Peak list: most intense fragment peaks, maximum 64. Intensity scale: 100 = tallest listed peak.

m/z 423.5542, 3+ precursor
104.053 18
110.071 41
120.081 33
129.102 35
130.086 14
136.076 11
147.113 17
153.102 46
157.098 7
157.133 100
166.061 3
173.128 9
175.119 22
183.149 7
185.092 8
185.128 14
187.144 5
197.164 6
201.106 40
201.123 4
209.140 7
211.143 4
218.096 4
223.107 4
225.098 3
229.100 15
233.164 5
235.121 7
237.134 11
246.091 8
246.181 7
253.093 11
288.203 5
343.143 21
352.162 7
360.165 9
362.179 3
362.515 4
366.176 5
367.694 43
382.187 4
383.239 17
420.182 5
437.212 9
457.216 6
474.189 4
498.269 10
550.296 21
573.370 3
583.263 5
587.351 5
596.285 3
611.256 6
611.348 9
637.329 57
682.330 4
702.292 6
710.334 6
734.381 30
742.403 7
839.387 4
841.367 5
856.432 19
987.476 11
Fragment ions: 147.11 (y1), 246.18 (y2), 383.24 (y3), 498.27 (y4), 611.35 (y5), 856.43 (y7), 987.48 (y8), 362.18 (y9³⁺), 185.13 (b2), 129.10 (y1-H2O), 130.09 (y1-NH3), 157.13 (a2), 343.14 (PMN internal), 352.16 (DHV internal), 366.18 (LDH internal), 702.29 (PMNMLD internal), 104.05 (imm(M)), 110.07 (imm(H)), 362.52 (y9³⁺+i)
Top hit: AIPMNMLDHVK
Posterior probability: 99%
Elemental formula: C55H93N15O15S2
Calculated mass: 1267.6417 Da
Precursor error: -0.7 ppm
Protein: FACT complex subunit spt16 (dre4, Q8IRG6)
Observed mass: 1267.641 Da
Order not fixed by the main ion series: A1-I2, N5-M6

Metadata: The origin of the sample is Drosophila melanogaster. Peptides were produced with trypsin as the protease. The measurements used Q Exactive as the mass spectrometer and HCD for fragmentation.